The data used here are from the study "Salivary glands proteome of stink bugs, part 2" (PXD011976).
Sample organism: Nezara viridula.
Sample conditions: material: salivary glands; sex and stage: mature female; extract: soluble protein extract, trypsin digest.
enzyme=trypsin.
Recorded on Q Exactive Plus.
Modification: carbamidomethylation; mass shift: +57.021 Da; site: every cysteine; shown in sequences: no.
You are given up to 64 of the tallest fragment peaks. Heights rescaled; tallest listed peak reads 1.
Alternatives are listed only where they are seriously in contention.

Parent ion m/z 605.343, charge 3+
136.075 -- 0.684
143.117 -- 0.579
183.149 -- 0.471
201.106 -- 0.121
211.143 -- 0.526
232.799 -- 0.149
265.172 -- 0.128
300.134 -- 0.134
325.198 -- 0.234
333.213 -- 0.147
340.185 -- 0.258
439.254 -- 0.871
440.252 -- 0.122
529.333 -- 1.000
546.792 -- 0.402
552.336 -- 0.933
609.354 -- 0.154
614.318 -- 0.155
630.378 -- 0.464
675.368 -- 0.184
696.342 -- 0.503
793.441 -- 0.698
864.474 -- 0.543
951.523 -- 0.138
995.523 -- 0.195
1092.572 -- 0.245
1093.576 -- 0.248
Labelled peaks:
136.075  Y immonium
143.117  a2
183.149  internal IP-CO
211.143  internal IP
265.172  y5++
300.134  internal PMA
333.213  y3
340.185  internal PIE
439.254  internal PIEV
529.333  y5
546.792  y10++
552.336  internal PIEVI
609.354  b6
630.378  y6
793.441  y7
864.474  y8
995.523  y9
1092.572  y10
1093.576  y10 isotope
Putative IDs:
1) GIPIEVIPMAYTPVSVK [secure, 99%]
Modifications: none | Calculated mass: 1813.0059 Da | Source protein: ribose-5-phosphate isomerase (NEZAVI_LOCUS9913, A0A9P0MS82) | Residues: 164-180 | Protein's organism: Nezara viridula | Residues the ladder does not order: G1-V6, P13-V14, S15-K17